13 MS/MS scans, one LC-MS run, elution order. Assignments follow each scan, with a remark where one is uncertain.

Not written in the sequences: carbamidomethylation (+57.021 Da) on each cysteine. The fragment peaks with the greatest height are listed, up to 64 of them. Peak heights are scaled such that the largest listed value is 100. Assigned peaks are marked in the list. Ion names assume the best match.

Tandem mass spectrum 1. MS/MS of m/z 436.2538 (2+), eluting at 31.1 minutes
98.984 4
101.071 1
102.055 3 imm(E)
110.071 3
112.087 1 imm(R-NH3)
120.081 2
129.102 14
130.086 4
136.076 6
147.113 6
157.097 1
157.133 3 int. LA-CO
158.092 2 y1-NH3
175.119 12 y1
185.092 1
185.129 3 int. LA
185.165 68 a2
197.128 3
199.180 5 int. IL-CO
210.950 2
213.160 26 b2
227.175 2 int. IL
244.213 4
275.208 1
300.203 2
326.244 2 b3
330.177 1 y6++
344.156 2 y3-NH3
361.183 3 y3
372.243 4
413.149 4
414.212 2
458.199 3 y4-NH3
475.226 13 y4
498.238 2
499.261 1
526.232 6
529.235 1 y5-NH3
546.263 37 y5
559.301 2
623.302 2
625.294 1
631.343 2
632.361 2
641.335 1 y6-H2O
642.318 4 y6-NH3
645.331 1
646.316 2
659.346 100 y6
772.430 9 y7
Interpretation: VILANGER 0.99
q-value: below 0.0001; From protein: aspartyl aminopeptidase (EHI_106690, C4MBI8); Species: Entamoeba histolytica

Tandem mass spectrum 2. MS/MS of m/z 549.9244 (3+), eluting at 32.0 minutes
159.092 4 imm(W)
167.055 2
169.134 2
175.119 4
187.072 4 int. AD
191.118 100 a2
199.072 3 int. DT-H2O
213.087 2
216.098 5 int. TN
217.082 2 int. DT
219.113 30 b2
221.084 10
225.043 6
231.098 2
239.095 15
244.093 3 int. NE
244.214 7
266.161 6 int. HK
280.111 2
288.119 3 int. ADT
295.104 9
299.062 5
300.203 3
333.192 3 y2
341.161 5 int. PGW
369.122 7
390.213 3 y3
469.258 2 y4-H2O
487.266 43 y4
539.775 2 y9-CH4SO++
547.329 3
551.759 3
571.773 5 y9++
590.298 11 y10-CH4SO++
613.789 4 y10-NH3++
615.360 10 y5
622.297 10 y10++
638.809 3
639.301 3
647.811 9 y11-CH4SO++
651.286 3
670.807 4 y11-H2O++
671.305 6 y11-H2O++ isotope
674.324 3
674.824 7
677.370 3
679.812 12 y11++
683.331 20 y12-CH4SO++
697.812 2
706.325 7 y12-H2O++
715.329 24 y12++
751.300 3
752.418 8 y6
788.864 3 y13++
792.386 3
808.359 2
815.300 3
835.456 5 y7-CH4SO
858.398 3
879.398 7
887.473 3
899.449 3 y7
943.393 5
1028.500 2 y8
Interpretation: AFADTNEM(+15.99)HKPGWK 0.99
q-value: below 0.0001; From protein: Proline--tRNA ligase (EHI_040400, C4M2G9); Species: Entamoeba histolytica

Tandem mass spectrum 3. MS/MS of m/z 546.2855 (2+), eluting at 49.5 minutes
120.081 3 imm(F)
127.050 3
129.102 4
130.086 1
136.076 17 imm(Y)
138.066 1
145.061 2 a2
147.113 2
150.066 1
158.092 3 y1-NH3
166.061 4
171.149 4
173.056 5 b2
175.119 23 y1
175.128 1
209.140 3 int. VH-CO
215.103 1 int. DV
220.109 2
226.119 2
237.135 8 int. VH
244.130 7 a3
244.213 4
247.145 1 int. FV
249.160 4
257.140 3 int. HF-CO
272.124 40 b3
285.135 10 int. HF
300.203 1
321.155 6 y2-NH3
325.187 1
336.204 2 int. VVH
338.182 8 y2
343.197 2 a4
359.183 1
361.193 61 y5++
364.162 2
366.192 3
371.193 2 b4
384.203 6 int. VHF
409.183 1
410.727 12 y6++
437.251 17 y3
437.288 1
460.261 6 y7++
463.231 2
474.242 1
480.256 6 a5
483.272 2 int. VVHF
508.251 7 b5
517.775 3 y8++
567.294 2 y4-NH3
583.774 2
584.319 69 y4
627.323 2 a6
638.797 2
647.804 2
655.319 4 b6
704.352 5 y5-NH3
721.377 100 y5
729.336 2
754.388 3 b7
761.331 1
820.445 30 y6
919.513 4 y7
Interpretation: GDVVHFVYR 0.99
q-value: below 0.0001

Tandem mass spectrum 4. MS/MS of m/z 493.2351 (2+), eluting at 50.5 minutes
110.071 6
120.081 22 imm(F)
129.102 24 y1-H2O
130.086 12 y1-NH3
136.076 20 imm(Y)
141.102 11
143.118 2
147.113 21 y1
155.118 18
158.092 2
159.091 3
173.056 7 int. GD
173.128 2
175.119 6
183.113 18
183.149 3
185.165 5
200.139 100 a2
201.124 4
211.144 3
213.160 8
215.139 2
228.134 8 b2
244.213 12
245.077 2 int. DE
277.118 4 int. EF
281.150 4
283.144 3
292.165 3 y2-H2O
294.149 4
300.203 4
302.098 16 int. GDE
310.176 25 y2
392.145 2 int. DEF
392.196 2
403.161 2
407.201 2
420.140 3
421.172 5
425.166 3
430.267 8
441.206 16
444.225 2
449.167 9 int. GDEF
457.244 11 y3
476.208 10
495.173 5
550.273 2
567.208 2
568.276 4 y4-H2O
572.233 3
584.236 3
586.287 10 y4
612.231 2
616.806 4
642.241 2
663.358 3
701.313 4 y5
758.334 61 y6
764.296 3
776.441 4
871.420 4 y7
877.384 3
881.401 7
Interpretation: NIGDEFYK 0.99
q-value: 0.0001; From protein: phosphatidylinositol 3-kinase (EHI_095130, C4M4S6); Species: Entamoeba histolytica

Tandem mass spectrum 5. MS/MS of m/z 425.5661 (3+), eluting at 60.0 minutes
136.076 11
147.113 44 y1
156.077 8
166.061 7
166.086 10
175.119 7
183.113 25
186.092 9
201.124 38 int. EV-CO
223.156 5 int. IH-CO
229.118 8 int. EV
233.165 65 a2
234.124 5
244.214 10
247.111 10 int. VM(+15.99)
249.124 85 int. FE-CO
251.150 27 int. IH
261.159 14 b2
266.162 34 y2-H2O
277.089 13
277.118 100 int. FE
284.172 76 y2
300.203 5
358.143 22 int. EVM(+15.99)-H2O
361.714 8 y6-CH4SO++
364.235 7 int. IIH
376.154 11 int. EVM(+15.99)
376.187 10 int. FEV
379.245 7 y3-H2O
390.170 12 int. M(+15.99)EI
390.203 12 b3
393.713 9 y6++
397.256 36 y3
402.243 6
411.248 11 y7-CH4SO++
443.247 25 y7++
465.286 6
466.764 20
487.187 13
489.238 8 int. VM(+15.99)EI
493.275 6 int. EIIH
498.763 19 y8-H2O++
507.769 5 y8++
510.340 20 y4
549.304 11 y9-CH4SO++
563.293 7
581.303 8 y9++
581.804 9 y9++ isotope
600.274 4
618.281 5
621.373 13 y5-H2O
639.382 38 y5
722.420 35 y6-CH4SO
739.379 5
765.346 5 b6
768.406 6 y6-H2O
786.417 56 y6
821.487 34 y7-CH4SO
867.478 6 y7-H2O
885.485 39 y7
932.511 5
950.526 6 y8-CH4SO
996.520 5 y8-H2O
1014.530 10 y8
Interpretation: IFEVM(+15.99)EIIHK 0.99
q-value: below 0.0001

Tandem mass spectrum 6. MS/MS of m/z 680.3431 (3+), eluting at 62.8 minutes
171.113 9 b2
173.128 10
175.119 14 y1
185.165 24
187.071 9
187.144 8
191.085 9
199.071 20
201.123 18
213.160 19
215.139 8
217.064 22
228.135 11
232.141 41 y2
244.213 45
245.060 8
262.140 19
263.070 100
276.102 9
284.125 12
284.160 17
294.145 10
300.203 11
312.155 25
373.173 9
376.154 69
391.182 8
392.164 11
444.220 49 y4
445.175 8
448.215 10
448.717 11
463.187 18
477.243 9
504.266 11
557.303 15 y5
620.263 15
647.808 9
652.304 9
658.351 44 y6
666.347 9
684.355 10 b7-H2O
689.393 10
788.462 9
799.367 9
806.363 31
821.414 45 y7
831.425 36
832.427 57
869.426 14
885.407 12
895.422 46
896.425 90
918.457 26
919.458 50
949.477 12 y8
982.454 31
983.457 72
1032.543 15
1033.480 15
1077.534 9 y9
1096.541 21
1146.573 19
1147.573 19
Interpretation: LGTETTVLM(+15.99)QQYTLPDGR 0.99
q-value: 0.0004; From protein: Actin-related protein 2 (EHI_111050, C4M5I6); Species: Entamoeba histolytica
Probably co-isolated: M(+15.99)DLSPFM(+15.99)LEDK, 2+, precursor 679.30. Ions: y2 262.140, b2 263.070, b3 376.154, y3 391.182, b4 463.187, y4 504.266, y7 895.422, y8 982.454

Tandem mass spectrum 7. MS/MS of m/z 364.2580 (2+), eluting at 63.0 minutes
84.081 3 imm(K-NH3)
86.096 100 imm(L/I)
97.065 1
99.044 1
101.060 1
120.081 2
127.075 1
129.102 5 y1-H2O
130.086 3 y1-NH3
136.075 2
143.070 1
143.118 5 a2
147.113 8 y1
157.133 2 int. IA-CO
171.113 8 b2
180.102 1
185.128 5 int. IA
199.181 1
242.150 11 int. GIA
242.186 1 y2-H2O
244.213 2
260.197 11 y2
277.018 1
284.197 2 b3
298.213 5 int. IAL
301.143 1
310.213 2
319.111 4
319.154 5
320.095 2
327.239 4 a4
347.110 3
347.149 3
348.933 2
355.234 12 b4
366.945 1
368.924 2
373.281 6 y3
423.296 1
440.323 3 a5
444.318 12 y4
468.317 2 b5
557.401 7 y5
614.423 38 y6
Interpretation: LGIALLK 0.99
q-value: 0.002; From protein: arginine--tRNA ligase (EHI_127020, C4LWX7); Species: Entamoeba histolytica

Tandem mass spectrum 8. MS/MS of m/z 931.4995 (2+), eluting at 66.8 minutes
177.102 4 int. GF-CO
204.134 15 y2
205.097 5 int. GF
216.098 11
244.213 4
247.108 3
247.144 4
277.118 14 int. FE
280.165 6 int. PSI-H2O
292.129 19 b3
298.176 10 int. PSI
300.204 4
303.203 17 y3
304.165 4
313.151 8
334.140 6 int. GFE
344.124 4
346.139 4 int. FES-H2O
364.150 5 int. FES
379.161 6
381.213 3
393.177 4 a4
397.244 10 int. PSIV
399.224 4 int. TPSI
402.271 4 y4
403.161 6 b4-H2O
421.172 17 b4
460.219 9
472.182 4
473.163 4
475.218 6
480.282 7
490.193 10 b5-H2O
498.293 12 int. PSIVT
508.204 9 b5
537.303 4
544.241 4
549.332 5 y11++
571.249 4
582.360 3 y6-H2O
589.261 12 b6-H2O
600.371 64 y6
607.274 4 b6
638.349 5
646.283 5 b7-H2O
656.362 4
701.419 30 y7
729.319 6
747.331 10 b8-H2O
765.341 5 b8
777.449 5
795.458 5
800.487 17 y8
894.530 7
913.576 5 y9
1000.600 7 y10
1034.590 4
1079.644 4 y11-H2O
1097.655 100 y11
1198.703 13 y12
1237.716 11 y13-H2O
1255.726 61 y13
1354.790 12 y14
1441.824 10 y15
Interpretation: SGFESVGTPSIVTPTVVGK 0.99
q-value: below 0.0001; From protein: Actin, putative (EHI_008780, C4M0P2); Species: Entamoeba histolytica

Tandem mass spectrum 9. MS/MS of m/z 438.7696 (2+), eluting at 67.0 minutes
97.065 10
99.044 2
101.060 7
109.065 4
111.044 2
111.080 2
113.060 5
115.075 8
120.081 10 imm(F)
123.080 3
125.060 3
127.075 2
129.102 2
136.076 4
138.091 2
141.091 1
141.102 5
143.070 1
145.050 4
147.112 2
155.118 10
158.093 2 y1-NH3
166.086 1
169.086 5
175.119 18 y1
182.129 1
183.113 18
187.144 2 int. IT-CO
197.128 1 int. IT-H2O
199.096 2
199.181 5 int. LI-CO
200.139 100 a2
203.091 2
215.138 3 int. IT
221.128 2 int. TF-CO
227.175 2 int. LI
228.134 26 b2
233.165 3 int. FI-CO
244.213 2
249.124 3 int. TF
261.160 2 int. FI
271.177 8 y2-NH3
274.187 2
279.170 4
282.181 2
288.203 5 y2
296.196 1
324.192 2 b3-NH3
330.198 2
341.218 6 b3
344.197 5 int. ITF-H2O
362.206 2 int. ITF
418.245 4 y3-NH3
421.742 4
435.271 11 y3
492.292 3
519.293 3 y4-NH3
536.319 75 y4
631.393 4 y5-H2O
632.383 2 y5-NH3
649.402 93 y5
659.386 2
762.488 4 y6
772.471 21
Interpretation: NLITFIR 0.99
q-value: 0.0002; From protein: Leucine-rich repeat containing protein (EHI_164460, B1N3D5); Species: Entamoeba histolytica

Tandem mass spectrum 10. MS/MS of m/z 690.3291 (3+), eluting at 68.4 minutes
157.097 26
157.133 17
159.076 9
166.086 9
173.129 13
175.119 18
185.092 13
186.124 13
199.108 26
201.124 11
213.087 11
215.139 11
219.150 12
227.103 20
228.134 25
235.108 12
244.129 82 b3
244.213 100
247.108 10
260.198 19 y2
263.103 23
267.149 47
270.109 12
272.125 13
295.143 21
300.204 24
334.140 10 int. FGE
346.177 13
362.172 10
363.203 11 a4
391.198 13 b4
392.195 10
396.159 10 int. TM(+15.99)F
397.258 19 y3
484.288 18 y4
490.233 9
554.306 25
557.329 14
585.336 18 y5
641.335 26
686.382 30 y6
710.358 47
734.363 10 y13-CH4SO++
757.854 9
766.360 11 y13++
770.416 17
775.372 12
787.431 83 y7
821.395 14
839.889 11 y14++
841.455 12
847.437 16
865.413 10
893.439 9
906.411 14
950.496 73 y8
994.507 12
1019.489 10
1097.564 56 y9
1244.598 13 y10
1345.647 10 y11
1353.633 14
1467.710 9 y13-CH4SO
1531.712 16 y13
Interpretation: SGVFFGETM(+15.99)FYTTTSHLK 0.99
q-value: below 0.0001; From protein: Coatomer alpha subunit, putative (EHI_088090, A0A8U0WPY0); Species: Entamoeba histolytica

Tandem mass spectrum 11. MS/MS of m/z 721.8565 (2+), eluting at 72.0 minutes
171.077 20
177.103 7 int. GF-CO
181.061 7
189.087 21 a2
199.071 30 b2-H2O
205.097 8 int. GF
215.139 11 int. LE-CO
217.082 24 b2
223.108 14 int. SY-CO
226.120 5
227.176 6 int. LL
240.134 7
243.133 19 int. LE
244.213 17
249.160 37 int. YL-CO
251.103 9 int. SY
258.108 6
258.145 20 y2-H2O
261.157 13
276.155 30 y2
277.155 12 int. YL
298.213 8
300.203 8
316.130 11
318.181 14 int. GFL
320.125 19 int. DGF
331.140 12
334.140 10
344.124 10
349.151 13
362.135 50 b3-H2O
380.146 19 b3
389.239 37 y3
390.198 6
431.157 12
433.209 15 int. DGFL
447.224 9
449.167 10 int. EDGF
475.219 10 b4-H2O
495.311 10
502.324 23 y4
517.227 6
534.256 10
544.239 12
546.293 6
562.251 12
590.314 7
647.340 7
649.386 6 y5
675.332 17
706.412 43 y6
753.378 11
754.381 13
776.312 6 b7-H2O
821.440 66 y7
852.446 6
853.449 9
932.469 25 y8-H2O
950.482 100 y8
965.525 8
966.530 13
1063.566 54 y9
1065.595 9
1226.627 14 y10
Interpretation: ESYLEDGFLLEK 0.99
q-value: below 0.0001; From protein: CCT-beta (EHI_103270, C4LVH2); Species: Entamoeba histolytica
Probably co-isolated: GDGFVLVYSIENK, 2+, precursor 720.87. Ions: y2 261.157, y3 390.198, y5 590.314, y6 753.378, y7 852.446, y8 965.525

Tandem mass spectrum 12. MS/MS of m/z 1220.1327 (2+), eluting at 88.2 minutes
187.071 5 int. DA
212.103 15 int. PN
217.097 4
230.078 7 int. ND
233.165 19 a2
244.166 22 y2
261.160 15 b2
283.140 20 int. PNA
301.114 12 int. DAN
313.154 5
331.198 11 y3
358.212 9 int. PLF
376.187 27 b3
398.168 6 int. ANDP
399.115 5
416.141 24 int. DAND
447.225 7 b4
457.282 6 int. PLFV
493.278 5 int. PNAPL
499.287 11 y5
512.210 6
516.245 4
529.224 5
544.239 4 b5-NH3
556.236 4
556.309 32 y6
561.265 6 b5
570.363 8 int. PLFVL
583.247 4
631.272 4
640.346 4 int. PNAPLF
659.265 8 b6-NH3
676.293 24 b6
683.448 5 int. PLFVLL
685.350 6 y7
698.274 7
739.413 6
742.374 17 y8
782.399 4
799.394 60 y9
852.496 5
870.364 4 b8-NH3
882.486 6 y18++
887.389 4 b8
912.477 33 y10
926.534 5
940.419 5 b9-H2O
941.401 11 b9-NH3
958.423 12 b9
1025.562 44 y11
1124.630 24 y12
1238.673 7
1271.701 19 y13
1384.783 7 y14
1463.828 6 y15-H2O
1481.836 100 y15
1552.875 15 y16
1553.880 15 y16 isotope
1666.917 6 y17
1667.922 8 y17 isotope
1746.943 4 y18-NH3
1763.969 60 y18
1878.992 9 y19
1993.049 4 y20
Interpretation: FLDANDPNAPLFVLLGGEGPASPK 0.99
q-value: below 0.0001; From protein: Serine carboxypeptidase (S28) family protein (EHI_068090, C4LU03); Species: Entamoeba histolytica

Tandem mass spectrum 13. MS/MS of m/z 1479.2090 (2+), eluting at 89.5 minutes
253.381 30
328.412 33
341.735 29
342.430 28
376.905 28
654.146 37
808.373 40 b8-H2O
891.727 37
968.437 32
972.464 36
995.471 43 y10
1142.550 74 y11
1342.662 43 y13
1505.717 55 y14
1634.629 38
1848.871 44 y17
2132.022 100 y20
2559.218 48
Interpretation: SNPTPTDLPSVDDIYSIFFTSGTSGNPK 0.60

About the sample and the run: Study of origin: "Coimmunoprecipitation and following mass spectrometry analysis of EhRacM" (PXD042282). Source species: Entamoeba histolytica HM-1:IMSS. Recorded for this sample: strain: HM-1:IMSS; material: trophozoites; genotype: HA-EhRacM overexpression; treatment: DSP crosslinking; medium: BIS medium; extract: anti-HA co-immunoprecipitation eluate. Cleaved with trypsin. For these measurements the instrument was Orbitrap Fusion Lumos.